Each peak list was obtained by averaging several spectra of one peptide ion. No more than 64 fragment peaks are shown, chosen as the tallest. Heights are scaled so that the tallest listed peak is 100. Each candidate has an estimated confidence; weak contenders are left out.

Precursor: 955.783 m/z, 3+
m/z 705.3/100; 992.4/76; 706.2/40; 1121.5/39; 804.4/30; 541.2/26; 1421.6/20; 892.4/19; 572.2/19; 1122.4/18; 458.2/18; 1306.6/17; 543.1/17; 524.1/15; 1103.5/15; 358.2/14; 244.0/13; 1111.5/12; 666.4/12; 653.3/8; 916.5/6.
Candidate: ENTLTIDNQVSTQDGQETSVATQTER (90%)
PTMs: none | Monoisotopic mass: 2864.3272 Da | Backbone bonds with an ion: 8 of 25 | Order not fixed by the main ion series: E1-N2, T3-L4, T5-Q13, G15-Q16, T18-S19, A21-R26
Peak identities: 705.3 -> y6; 992.4 -> y9; 706.2 -> y6 13C; 1121.5 -> y10; 804.4 -> y7; 541.2 -> b5-H2O; 1421.6 -> y13; 1122.4 -> y10 13C; 458.2 -> b4; 1306.6 -> y12; 1103.5 -> y10-H2O; 244.0 -> b2; 1111.5 -> b10-NH3

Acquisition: Sample organism: Zea mays. The spectra were recorded with HCD fragmentation. Fragment masses are of low resolution, good to about 0.5 m/z.